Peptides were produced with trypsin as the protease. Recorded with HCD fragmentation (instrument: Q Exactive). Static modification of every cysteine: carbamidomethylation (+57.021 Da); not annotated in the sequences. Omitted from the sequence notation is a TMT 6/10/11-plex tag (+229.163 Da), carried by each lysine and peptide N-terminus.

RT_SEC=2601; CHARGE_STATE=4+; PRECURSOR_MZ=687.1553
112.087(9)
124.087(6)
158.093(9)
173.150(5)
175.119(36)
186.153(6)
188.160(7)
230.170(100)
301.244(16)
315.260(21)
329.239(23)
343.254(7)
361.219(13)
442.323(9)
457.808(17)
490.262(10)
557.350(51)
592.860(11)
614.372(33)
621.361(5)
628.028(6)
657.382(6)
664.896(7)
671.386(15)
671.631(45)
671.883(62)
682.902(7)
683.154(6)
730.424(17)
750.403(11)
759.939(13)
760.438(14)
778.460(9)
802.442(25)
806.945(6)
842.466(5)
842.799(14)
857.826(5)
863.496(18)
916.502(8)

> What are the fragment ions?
{"230.170": "cleaved tag", "557.350": "b3", "175.119": "y1", "614.372": "b7^2", "329.239": "b1", "457.808": "b4^2", "730.424": "y15^3", "301.244": "a1", "760.438": "y11^2 iso1", "759.939": "y11^2", "361.219": "y3", "490.262": "y4", "778.460": "b10^2", "112.087": "imm(R-17)", "158.093": "y1-17", "442.323": "b2", "916.502": "y14^2", "682.902": "prec-17^4", "664.896": "b8^2", "683.154": "prec-17^4 iso1", "857.826": "b17^3"}

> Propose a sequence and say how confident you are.
VIDKPTDTLNITKEEVSR [0.99]